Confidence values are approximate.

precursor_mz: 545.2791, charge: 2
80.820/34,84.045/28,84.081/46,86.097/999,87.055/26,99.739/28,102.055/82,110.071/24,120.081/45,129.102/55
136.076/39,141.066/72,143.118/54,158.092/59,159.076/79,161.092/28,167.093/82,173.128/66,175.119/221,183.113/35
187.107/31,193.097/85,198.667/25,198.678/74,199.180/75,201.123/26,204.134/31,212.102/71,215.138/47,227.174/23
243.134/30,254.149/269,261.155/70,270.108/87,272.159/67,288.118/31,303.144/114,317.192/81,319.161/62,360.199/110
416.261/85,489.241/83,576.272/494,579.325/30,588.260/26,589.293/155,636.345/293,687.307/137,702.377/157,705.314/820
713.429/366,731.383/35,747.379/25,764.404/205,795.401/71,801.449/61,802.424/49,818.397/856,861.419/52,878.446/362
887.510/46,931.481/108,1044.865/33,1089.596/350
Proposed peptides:
* ASILESEGQR 0.99
Modifications: none
Molecular formula: C44H76N14O18
Theoretical neutral mass: 1088.5462 Da
Error: -2.3 ppm
Share of listed intensity explained: 57%
Bond coverage: 7 of 9
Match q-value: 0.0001
Measured neutral mass: 1088.544 Da
Fragment matches: 175.119 -> y_1 +R, 360.199 -> y_3 +GQ, 489.241 -> y_4 +E, 576.272 -> y_5 +S, 705.314 -> y_6 +E, 818.397 -> y_7 +L, 931.481 -> y_8 +I, 159.076 -> b_2 +AS, 272.159 -> b_3 +I, 158.092 -> y_1-NH3, 687.307 -> y_6-H2O, 141.066 -> b_2-H2O, 254.149 -> b_3-H2O, 173.128 -> int(SI-CO), 183.113 -> int(SI-H2O), 199.180 -> int(IL-CO), 201.123 -> int(SI), 215.138 -> int(LE-CO), 227.174 -> int(IL), 243.134 -> int(LE), 84.045 -> imm. E-H2O, 86.097 -> imm. L/I, 102.055 -> imm. E
Likely also present: ASEVLGNVDGK (2+), giving 204.134 -> y_2, 288.118 -> b_3, 319.161 -> y_3, 589.293 -> y_6, 702.377 -> y_7, 801.449 -> y_8

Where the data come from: The biological material was derived from Schistosoma mansoni. Experimental condition: material: esophageal fragment of adult worm; time: adult, 45 days after mouse infection. Enzymatic digestion was performed using trypsin. Acquisition instrument: Q Exactive HF.